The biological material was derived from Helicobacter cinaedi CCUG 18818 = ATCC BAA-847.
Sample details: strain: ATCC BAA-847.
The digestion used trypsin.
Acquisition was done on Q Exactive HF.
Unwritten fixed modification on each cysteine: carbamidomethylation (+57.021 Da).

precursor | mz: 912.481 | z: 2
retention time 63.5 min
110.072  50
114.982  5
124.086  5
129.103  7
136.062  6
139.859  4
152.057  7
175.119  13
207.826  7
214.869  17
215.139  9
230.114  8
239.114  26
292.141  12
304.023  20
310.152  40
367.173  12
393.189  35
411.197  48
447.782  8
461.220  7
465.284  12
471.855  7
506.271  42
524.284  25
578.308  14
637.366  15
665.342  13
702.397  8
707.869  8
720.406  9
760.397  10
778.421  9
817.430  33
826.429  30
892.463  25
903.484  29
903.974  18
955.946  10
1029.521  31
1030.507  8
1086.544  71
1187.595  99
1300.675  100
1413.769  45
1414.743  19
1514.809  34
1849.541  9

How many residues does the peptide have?
The peptide has 17 residues.

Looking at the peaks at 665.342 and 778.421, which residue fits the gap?
Taking the difference yields 113.079, in agreement with leucine or isoleucine (L/I), residue mass 113.084.

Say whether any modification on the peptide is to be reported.
No.

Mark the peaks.
110.072 → immonium H
175.119 → y1
215.139 → int. TI
239.114 → int. HT
292.141 → b3-H2O
310.152 → b3
393.189 → b4-H2O
411.197 → b4
465.284 → int. HTIL
506.271 → b5-H2O
524.284 → b5
578.308 → y5
637.366 → b6
665.342 → y6
720.406 → b7-H2O
778.421 → y7
817.430 → y15-H2O²⁺
826.429 → y15²⁺
892.463 → y8
903.484 → precursor-H2O²⁺
903.974 → precursor-NH3²⁺
1029.521 → y9
1086.544 → y10
1187.595 → y11
1300.675 → y12
1413.769 → y13
1514.809 → y14

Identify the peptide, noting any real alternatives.
#1 TAHTILTGHNLSAFANR (prob. 99%)

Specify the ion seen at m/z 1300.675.
m/z 1300.675 = y12; the last 12 residues (LTGHNLSAFANR), charge 1+.

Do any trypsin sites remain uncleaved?
No.

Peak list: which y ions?
y1, y5, y6, y7, y8, y9, y10, y11, y12, y13, y14 and y15.

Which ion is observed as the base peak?
That peak, m/z 1300.675, is y12: the last 12 residues (LTGHNLSAFANR), charge 1+.